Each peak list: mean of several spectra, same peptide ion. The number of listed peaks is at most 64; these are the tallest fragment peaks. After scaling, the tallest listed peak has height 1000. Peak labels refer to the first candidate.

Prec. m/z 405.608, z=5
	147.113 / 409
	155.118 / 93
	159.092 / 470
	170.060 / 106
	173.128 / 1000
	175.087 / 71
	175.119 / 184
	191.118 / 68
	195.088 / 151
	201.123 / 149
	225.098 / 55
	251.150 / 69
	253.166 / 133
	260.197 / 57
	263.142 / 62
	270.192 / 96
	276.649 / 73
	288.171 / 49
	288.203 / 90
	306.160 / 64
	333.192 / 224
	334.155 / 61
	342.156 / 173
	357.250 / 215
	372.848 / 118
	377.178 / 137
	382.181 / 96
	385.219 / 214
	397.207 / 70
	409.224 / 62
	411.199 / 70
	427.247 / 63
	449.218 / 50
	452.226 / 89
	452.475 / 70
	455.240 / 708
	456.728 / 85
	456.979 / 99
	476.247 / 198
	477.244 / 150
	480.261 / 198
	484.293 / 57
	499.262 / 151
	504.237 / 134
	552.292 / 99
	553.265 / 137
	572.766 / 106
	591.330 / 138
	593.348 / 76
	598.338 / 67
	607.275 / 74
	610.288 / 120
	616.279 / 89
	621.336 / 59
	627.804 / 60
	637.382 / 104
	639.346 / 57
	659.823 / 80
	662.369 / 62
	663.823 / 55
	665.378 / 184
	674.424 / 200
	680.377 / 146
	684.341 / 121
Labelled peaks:
- 147.11: y1 +K
- 333.19: y2 +W
- 480.26: y3 +F
- 593.35: y4 +L
- 680.38: y5 +S
- 409.22: y6^2 +H
- 627.80: y11^2
- 201.12: b2 +TV
- 662.37: y5-H2O
- 663.82: b13-H2O^2
- 173.13: a2
- 499.26: int LRNN[Deamidated]
- 159.09: immonium W
Peptide: TVLRNN[Deamidated]AGGHAN[Deamidated]HSLFWK
How sure: 40%
Other possibilities: TVLRN[Deamidated]NAGGHAN[Deamidated]HSLFWK (confidence 40%); TVLRN[Deamidated]N[Deamidated]AGGHANHSLFWK (confidence 5%)
Localization is not certain.
Source protein: Superoxide dismutase [Mn] (sodA, P00448)
Position in protein: 70-87

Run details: In terms of species, the sample is from Escherichia coli. Ion dissociation was performed by HCD.